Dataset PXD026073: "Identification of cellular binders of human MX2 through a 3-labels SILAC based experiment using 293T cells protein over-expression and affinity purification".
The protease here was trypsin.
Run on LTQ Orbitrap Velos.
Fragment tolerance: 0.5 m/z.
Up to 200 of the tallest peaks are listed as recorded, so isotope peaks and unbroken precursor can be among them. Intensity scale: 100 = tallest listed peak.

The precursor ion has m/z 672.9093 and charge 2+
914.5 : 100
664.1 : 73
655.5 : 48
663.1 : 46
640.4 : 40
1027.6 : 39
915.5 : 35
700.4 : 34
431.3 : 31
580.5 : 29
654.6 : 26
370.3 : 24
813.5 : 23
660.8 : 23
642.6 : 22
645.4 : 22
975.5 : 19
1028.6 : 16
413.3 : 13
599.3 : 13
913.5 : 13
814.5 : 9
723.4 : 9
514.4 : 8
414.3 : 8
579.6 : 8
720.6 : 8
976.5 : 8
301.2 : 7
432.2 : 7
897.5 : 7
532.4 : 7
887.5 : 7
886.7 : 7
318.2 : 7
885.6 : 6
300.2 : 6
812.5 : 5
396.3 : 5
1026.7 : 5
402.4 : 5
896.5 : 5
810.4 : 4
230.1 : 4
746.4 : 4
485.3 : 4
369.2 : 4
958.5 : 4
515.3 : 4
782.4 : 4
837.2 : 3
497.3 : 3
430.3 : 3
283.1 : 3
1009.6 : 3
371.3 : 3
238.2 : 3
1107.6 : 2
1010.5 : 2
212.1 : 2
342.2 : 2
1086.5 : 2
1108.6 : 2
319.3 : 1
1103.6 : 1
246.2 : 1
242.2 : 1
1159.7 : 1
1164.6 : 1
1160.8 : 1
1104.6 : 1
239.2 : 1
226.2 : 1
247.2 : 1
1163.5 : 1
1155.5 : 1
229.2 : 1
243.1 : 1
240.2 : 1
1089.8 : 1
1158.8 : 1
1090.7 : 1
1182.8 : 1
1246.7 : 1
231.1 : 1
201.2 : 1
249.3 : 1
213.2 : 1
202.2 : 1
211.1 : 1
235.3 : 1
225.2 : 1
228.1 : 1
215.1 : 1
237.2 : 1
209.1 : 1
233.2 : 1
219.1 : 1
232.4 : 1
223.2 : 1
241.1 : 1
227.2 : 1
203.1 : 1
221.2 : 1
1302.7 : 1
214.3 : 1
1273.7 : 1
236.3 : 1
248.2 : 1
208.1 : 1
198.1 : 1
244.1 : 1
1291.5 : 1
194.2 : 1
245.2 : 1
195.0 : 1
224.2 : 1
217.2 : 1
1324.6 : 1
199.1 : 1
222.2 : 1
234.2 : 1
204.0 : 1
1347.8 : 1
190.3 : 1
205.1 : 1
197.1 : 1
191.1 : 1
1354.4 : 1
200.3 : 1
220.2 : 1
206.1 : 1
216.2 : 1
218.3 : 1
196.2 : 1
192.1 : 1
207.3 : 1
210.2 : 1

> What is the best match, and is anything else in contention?
ANK(+4.03)ITITNDK(+4.03)GR(+6.02)
Confidence in the match: very strong
Competing matches: nothing close

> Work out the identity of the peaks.
y2: 238.2
b3-H2O: 300.2
b3-NH3: 301.2
b3: 318.2
y3: 370.3
y3 iso1: 371.3
b4-H2O: 413.3
b4: 431.3
b4 iso1: 432.2
y4: 485.3
b5: 532.4
y10++: 580.5
y5: 599.3
b6: 645.4
precursor-H2O++: 664.1
y6: 700.4
b7: 746.4
y7: 813.5
y7 iso1: 814.5
y8-H2O: 896.5
y8-NH3: 897.5
y8: 914.5
y8 iso1: 915.5
b9-NH3: 958.5
b9: 975.5
b9 iso1: 976.5
y9-H2O: 1009.6
y9: 1027.6
y9 iso1: 1028.6
b10: 1107.6
b10 iso1: 1108.6

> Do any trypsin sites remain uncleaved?
No missed cleavages.

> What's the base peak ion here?
What appears at m/z 914.5 is y8, namely the last 8 residues (TITNDKGR), charge 1+.

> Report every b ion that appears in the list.
b3, b4, b5, b6, b7, b9 and b10.

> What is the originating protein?
Heat shock 70 kDa protein 1A (HSPA1A, P0DMV8), residues 498 to 509 (not unique: other genes encoding it, 1).